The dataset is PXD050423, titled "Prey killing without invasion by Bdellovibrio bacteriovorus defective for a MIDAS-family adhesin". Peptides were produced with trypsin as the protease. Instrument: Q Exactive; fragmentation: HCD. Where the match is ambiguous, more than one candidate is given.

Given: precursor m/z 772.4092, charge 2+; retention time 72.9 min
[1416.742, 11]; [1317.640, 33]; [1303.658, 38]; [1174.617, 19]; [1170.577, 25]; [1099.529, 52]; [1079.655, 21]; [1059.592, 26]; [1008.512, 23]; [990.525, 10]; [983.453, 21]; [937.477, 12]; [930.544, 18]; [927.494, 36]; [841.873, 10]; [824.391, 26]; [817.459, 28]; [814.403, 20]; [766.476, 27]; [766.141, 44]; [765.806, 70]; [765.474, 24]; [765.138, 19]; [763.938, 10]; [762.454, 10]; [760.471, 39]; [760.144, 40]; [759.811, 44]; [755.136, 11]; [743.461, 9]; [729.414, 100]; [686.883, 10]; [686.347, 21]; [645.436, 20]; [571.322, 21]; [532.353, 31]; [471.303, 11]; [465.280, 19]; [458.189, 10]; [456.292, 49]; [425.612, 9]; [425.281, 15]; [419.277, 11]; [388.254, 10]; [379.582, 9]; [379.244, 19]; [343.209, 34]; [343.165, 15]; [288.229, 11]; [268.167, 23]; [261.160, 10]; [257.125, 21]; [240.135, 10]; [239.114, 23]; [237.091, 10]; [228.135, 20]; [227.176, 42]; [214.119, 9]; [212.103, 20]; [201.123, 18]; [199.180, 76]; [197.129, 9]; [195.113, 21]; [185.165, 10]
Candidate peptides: {"ILFAGDLQDDLPAR": "high, 99%"}
Elemental formula: C69H110N18O22
Precursor error: -0.2 ppm
Matched intensity: 27%
Backbone bonds with an ion: 9 of 13
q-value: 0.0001
Neutral mass: 1542.804 Da
Ion assignments:
a2	199.180
b2	227.176
y3	343.209
y4	456.292
y5	571.322
y6	686.347
y7	814.403
y8	927.494
y10	1099.529
y11	1170.577
y12	1317.640